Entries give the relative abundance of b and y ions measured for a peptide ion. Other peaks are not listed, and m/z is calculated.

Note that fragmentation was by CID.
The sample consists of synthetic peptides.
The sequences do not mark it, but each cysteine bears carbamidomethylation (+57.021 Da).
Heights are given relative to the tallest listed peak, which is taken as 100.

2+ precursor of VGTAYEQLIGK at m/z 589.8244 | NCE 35
204.134	44	y2
258.145	11	b3
317.218	24	y3
329.182	13	b4
344.205	8	y6 2+
425.737	17	y7 2+
430.302	21	y4
461.256	9	y8 2+
492.245	16	b5
511.779	25	y9 2+
540.290	100	y10 2+
558.361	60	y5
621.288	7	b6
687.404	49	y6
749.346	15	b7
850.467	87	y7
862.430	11	b8
921.504	16	y8
975.515	24	b9
1022.552	8	y9
1032.536	11	b10
1079.573	11	y10

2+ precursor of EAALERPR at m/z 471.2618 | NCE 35
175.119	9	y1
201.087	6	b2
272.124	32	b3
272.172	32	y2
279.161	1	y4 2+
335.680	6	b6 2+
335.703	6	y5 2+
371.222	21	y6 2+
384.206	3	b7 2+
385.208	8	b4
406.741	100	y7 2+
428.273	34	y3
514.251	5	b5
557.315	12	y4
670.352	19	b6
670.399	19	y5
741.437	4	y6
767.405	8	b7
812.474	2	y7

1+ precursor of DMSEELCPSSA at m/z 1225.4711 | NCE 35
361.172	2	y4
463.149	1	b4
521.202	21	y5
592.192	3	b5
634.286	5	y6
705.276	12	b6
763.329	3	y7
865.307	100	b7
892.372	3	y8
962.359	3	b8
979.404	5	y9
1049.391	11	b9
1110.444	7	y10
1136.423	37	b10

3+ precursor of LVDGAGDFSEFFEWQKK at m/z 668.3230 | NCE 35
202.137	1	y3 2+
213.160	6	b2
275.208	1	y2
295.176	1	y4 2+
328.187	2	b3
385.208	1	b4
403.266	1	y3
433.232	1	y6 2+
456.245	2	b5
506.766	1	y7 2+
513.267	1	b6
571.287	1	y8 2+
589.346	1	y4
614.803	1	y9 2+
628.294	1	b7
688.338	1	y10 2+
718.388	1	y5
745.851	1	y11 2+
774.362	16	y12 2+
775.362	3	b8
809.880	5	y13 2+
838.391	17	y14 2+
862.394	1	b9
865.457	1	y6
895.905	100	y15 2+
928.928	1	b16 2+
945.439	8	y16 2+
991.437	1	b10
1012.525	1	y7
1138.505	1	b11
1141.568	1	y8
1228.600	1	y9
1375.668	1	y10
1414.616	1	b13
1600.695	1	b14
1728.754	1	b15

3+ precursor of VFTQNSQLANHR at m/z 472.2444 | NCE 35
156.593	1	y2 2+
175.119	1	y1
213.614	1	y3 2+
247.144	9	b2
249.133	1	y4 2+
305.675	1	y5 2+
312.178	1	y2
348.192	1	b3
369.704	1	y6 2+
413.220	1	y7 2+
426.221	8	y3
470.241	1	y8 2+
476.250	1	b4
497.258	5	y4
534.271	5	y9 2+
584.794	100	y10 2+
590.293	1	b5
610.342	3	y5
620.807	1	b11 2+
658.329	15	y11 2+
677.325	1	b6
738.401	1	y6
805.384	1	b7
825.433	1	y7
918.468	1	b8
939.476	1	y8
989.505	1	b9
1240.607	1	b11

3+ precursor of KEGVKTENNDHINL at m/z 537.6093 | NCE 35
158.087	1	b3 2+
246.145	14	y2
248.648	1	y4 2+
258.145	2	b2
271.668	1	b5 2+
306.161	1	y5 2+
315.166	1	b3
322.192	1	b6 2+
359.229	5	y3
363.182	1	y6 2+
386.714	1	b7 2+
414.235	3	b4
420.204	1	y7 2+
443.735	1	b8 2+
484.725	12	y8 2+
496.288	5	y4
542.330	2	b5
558.270	6	b10 2+
599.297	2	y10 2+
611.315	5	y5
626.799	33	b11 2+
643.377	1	b6
648.831	1	y11 2+
677.341	21	y12 2+
683.341	55	b12 2+
725.358	2	y6
741.863	100	y13 2+
772.420	1	b7
839.401	5	y7
886.463	1	b8
968.443	1	y8
1000.506	1	b9
1069.491	2	y9
1115.533	1	b10
1197.586	1	y10
1252.592	1	b11
1353.676	1	y12

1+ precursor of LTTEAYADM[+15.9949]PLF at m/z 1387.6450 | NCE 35
445.229	1	b4
516.266	3	b5
523.258	15	y4
638.285	5	y5
679.330	10	b6
709.323	15	y6
750.367	7	b7
865.394	19	b8
872.386	34	y7
943.423	14	y8
1012.429	100	b9
1072.466	4	y9
1109.482	8	b10
1173.513	9	y10
1222.566	69	b11
1274.561	1	y11